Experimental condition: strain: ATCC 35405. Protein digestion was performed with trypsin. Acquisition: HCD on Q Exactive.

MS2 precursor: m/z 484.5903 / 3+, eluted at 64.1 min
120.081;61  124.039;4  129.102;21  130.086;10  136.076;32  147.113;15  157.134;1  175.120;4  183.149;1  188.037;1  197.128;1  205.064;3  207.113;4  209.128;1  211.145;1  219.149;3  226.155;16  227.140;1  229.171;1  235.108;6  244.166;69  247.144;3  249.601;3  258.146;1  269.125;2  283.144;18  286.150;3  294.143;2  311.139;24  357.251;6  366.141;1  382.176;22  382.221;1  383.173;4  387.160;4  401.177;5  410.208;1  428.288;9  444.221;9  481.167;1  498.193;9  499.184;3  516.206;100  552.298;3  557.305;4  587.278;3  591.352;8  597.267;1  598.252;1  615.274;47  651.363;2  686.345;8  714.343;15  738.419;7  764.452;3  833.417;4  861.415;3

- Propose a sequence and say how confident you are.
  ERDDVVFYALPK
Estimated probability: 0.99

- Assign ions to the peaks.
  147.113 [y1]; 244.166 [y2]; 357.251 [y3]; 428.288 [y4]; 591.352 [y5]; 738.419 [y6]; 286.150 [b2]; 401.177 [b3]; 516.206 [b4]; 615.274 [b5]; 714.343 [b6]; 861.415 [b7]; 129.102 [y1-H2O]; 130.086 [y1-NH3]; 226.155 [y2-H2O]; 227.140 [y2-NH3]; 269.125 [b2-NH3]; 498.193 [b4-H2O]; 499.184 [b4-NH3]; 249.601 [b4-H2O++]; 597.267 [b5-H2O]; 598.252 [b5-NH3]; 587.278 [a5]; 686.345 [a6]; 833.417 [a7]; 183.149 [int. LP-CO]; 207.113 [int. YA-CO]; 211.145 [int. LP]; 219.149 [int. VF-CO]; 235.108 [int. YA]; 247.144 [int. VF]; 283.144 [int. FY-CO]; 311.139 [int. FY]; 382.176 [int. FYA]; 387.160 [int. RDD]; 410.208 [int. VFY]; 120.081 [F immonium]; 136.076 [Y immonium]

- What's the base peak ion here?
  The identity of the m/z 516.206 peak is b4: the first 4 residues (ERDD), charge 1+.